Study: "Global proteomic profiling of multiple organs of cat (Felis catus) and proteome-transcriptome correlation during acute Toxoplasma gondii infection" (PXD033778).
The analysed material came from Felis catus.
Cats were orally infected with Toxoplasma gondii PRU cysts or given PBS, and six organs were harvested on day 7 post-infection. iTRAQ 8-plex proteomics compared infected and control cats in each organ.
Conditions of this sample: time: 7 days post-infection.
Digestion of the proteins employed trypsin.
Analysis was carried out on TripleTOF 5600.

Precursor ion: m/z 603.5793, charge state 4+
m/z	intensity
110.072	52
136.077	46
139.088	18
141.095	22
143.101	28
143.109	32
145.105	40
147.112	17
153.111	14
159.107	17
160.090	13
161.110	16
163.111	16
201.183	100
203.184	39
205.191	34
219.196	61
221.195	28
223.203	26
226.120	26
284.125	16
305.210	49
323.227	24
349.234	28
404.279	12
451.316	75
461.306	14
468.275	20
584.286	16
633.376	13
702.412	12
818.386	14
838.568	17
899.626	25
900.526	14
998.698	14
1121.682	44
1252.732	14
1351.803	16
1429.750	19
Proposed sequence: [+304.2054]-TK[+304.2054]PADMVIEAYSHGQR
How sure: probable, 90%
Molecular formula: C91[13C]14H171N29[15N]2O31S
Mass error: -0.3 ppm
Cleavages seen: 6 of 15
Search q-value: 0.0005
Protein match: Pyridoxal phosphate homeostasis protein (PLPBP, A0ABI7ZY91)
Residues: 113-128
Stretches of unproven order: T1-K2, P3-D5, I8-E9, A10-Y11, S12-R16
Matched peaks:
110.072	52	immonium H
136.077	46	immonium Y
139.088	18	unknown
141.095	22	unknown
143.101	28	unknown
143.109	32	unknown
145.105	40	unknown
147.112	17	unknown
153.111	14	unknown
159.107	17	unknown
160.090	13	unknown
161.110	16	unknown
163.111	16	unknown
201.183	100	unknown
203.184	39	unknown
205.191	34	unknown
219.196	61	unknown
221.195	28	unknown
223.203	26	unknown
226.120	26	unknown
284.125	16	unknown
305.210	49	unknown
323.227	24	unknown
349.234	28	unknown
404.279	12	unknown
451.316	75	unknown
461.306	14	unknown
468.275	20	unknown
584.286	16	y5+
633.376	13	unknown
702.412	12	unknown
818.386	14	y7+
838.568	17	b2+
899.626	25	unknown
900.526	14	unknown
998.698	14	unknown
1121.682	44	b5+
1252.732	14	b6+
1351.803	16	b7+
1429.750	19	unknown